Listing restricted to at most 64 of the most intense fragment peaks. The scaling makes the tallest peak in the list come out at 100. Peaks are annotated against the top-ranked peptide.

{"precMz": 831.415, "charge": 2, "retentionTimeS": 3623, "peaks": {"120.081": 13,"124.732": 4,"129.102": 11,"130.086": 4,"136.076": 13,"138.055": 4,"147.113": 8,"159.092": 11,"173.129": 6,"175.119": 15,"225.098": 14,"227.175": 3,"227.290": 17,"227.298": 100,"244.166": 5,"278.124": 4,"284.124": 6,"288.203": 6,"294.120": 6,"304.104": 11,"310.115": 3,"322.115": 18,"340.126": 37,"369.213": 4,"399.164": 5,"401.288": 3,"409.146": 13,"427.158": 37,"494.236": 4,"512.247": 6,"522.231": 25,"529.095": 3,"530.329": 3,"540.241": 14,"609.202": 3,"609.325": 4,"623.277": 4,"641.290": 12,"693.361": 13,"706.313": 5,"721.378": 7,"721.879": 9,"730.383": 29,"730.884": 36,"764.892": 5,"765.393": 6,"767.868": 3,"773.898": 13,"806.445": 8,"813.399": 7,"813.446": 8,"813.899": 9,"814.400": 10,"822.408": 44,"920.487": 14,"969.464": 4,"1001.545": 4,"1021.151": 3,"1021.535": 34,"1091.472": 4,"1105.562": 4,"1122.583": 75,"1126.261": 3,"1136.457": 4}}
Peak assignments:
ion	m/z
y(1)+ +R	175.119
y(2)+ +L	288.203
y(3)+ +I	401.288
y(4)+ +E	530.329
y(5)+ +M[Dioxidation]	693.361
y(6)+ +I	806.445
y(7)+ +N	920.487
y(8)+ +T	1021.535
y(9)+ +T	1122.583
y(12)++ +HSL	730.383
y(13)++ +S	773.898
b(3)+ +DSH	340.126
b(4)+ +S	427.158
b(5)+ +L	540.241
b(6)+ +T	641.290
b(9)+ +TNI	969.464
y(9)-NH3+	1105.562
y(12)-H2O++	721.378
y(13)-H2O++	764.892
b(3)-H2O+	322.115
b(4)-H2O+	409.146
b(5)-H2O+	522.231
b(6)-H2O+	623.277
a(4)+	399.164
a(5)+	512.247
p-H2O++	822.408
internal SH	225.098
internal IL	227.175
y(12)-H2O++ 13C	721.879
y(12)++ 13C	730.884
y(13)-H2O++ 13C	765.393
First choice: DSHSLTTNIM[Dioxidation]EILR (confidence 90%)
Calculated mass: 1660.8090 Da; Bond coverage: 13 of 13; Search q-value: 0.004; Protein: Fibrinogen alpha chain (FGA, P02671); Location: 101-114; Species: Homo sapiens; Observed mass: 1660.815 Da; Order taken from the database: none

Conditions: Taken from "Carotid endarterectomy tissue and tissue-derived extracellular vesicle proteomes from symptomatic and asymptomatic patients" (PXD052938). Source organism: Homo sapiens. enzyme=trypsin. Note that the data were acquired on Orbitrap Exploris 480 with HCD fragmentation.